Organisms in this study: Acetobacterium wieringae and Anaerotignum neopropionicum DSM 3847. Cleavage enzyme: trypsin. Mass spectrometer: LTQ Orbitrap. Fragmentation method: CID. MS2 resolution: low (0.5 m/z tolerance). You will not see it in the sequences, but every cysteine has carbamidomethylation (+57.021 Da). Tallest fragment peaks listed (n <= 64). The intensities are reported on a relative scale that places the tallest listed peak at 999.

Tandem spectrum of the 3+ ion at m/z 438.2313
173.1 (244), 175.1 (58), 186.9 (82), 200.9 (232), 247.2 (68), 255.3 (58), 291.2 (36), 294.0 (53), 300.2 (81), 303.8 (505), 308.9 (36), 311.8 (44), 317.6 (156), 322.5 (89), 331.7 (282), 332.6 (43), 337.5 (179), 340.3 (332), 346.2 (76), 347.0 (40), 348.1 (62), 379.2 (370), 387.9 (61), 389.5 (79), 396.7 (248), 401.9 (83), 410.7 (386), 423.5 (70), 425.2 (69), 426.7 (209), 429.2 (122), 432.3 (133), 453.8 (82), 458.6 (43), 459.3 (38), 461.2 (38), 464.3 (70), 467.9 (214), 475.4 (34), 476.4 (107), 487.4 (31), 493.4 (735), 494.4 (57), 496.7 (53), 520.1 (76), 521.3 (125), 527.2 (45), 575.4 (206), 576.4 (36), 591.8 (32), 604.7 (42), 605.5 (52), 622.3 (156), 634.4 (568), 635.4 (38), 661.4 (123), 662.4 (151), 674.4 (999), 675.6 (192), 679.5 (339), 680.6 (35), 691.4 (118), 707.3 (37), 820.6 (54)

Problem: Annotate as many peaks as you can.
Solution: {"y1 +R": 175.1, "y3 +GF": 379.2, "y4 +N": 493.4, "y4^2": 247.2, "y5 +E": 622.3, "y6 +G": 679.5, "y6^2": 340.3, "y7^2 +I": 396.7, "b5": 464.3, "b6 +G": 521.3, "b7 +I": 634.4, "b7^2": 317.6, "b8 +G": 691.4, "b8^2": 346.2, "b9 +E": 820.6, "b9^2": 410.7, "b10^2 +N": 467.9, "b8-18^2": 337.5, "b9-18^2": 401.9, "precursor-18^3": 432.3, "y4 iso1": 494.4, "b7 iso1": 635.4, "y6 iso1": 680.6}

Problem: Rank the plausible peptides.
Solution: GAHVVGIGENGFR
Assignment confidence: 99%

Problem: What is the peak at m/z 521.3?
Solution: Assignment for m/z 521.3: b6, i.e. the first 6 residues (GAHVVG), charge 1+.